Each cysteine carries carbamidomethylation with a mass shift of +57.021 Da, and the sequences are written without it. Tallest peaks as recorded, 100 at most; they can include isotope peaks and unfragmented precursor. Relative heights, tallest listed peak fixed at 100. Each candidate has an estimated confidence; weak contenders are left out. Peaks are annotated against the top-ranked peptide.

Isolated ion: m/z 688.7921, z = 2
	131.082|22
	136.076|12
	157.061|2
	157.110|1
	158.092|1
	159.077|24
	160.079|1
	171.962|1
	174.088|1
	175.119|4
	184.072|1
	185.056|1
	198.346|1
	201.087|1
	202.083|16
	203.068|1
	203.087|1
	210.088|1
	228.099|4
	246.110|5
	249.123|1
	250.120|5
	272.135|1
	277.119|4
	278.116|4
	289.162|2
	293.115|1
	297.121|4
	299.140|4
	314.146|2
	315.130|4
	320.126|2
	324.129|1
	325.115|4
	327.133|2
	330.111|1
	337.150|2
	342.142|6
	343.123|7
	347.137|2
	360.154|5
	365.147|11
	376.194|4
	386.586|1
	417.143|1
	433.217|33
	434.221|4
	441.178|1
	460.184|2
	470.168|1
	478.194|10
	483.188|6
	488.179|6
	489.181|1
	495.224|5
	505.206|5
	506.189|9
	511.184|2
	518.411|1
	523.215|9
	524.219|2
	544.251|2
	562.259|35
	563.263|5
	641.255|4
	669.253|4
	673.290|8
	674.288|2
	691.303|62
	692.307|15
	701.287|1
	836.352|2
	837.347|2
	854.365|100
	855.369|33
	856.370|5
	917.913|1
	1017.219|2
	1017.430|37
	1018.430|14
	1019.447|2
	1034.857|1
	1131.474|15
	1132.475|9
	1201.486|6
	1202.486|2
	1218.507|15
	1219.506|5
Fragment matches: 175.119 (y1 +R), 289.162 (y2 +N), 376.194 (y3 +S), 433.217 (y4 +G), 562.259 (y5 +E), 691.303 (y6 +E), 854.365 (y7 +Y), 1017.430 (y8 +Y), 1131.474 (y9 +N), 1218.507 (y10 +S), 159.077 (b2 +SA), 246.110 (b3 +S), 360.154 (b4 +N), 523.215 (b5 +Y), 157.110 (y1-H2O), 158.092 (y1-NH3), 272.135 (y2-NH3), 544.251 (y5-H2O), 673.290 (y6-H2O), 337.150 (y6-H2O++), 836.352 (y7-H2O), 837.347 (y7-NH3), 1201.486 (y10-NH3), 228.099 (b3-H2O), 342.142 (b4-H2O), 343.123 (b4-NH3), 505.206 (b5-H2O), 506.189 (b5-NH3), 669.253 (b6-NH3), 131.082 (a2), 495.224 (a5), 174.088 (internal SN-CO), 184.072 (internal SN-H2O), 202.083 (internal SN), 250.120 (internal NY-CO), 278.116 (internal NY), 293.115 (internal YE), 299.140 (internal YY-CO), 327.133 (internal YY), 347.137 (internal SNY-H2O), 365.147 (internal SNY), 441.178 (internal NYY), 136.076 (imm(Y)), 160.079 (b2 isotope), 203.087 (internal SN isotope), 434.221 (y4 isotope), 524.219 (b5 isotope), 563.263 (y5 isotope), 674.288 (y6-H2O isotope), 692.307 (y6 isotope), 855.369 (y7 isotope), 856.370 (y7 2nd isotope), 1018.430 (y8 isotope), 1132.475 (y9 isotope), 1202.486 (y10-NH3 isotope), 1219.506 (y10 isotope)
Sequence: SASNYYEEGSNR
Assignment confidence: confident, 99%
Mods: none | Chemical formula: C56H81N17O24 | Mass error: +4.1 ppm | Intensity explained: 89% | Bonds covered: 10 of 11 | Species: Homo sapiens

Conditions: The analysed material came from Homo sapiens. Note that fragmentation was by HCD.